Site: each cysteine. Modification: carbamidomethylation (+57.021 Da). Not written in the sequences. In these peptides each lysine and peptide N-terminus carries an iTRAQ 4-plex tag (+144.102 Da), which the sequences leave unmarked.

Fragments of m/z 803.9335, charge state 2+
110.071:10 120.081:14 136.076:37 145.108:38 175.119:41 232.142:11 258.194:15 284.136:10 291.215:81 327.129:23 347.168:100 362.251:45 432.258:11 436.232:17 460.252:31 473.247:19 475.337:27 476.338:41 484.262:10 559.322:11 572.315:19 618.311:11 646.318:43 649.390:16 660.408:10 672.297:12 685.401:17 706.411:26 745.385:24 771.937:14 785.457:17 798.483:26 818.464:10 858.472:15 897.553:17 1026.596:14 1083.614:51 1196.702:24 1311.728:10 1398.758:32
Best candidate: SDIGEVILVGGM[+15.9949]TR
Confidence in the match: secure
Alternatives: -
Error: +0.4 ppm; Backbone bonds with an ion: 7 of 13; Measured neutral mass: 1605.852 Da
What each peak is: 347.168 -> b2, 1083.614 -> y11-64, 646.318 -> b5, 175.119 -> y1, 145.108 -> whole tag, 460.252 -> b3, 798.483 -> y8-64, 745.385 -> b6, 1196.702 -> y12-64, 473.247 -> y5-64, 572.315 -> y6-64, 897.553 -> y9-64, 685.401 -> y7-64, 858.472 -> b7, 771.937 -> precursor-64^2+, 1026.596 -> y10-64, 232.142 -> b1, 432.258 -> a3, 1311.728 -> y13-64

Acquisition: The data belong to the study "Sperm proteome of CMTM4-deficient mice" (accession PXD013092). Sample organism: Mus musculus. The sample: material: sperm; itraq mix: Cmtm4 knockout and wild type. Protein digestion was performed with trypsin. Spectra were acquired on Q Exactive.